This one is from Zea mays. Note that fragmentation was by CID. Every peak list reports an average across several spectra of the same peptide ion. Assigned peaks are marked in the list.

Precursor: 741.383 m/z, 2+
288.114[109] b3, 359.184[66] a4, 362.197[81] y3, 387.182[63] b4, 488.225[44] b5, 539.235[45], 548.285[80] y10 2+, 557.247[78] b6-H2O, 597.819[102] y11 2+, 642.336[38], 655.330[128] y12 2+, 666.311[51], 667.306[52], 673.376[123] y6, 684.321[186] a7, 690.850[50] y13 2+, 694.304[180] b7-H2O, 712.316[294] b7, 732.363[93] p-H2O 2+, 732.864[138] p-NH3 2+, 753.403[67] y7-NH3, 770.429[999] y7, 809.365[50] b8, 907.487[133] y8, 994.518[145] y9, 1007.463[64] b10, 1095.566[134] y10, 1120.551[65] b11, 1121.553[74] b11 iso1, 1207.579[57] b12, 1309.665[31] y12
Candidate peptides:
#1 TADVTSHPPTISQK - 0.99
Modified residues: none; Molecular formula: C63H104N18O23; Backbone bonds with an ion: 11 of 13